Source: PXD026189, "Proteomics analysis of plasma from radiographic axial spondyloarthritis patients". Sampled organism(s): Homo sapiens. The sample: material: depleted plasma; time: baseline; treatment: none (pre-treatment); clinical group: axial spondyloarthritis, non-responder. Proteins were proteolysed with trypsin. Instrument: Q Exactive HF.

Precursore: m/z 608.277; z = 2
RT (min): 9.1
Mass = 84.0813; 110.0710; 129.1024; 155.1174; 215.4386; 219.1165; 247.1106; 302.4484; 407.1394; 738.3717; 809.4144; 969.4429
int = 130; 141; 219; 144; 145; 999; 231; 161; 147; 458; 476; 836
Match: M[Oxidation]VC[Carbamidomethyl]AGYKEGGK
Probability correct: 90%
Other possibilities: none in contention
Modifications: oxidation on M1 and carbamidomethylation on C3 | Elemental formula: C50H82N14O17S2 | Monoisotopic mass: 1214.5424 Da | Backbone bonds with an ion: 3 of 10 | Protein match: Plasma kallikrein (KLKB1, P03952) | Position in protein: 561-571 | Order not fixed by the main ion series: M1-V2, G5-K11
Labelled peaks:
738.3717,y7
809.4144,y8 +A
969.4429,y9 +C[Carbamidomethyl]
247.1106,b2 +M[Oxidation]V
407.1394,b3 +C[Carbamidomethyl]
129.1024,y1-18
219.1165,a2
84.0813,immonium K-17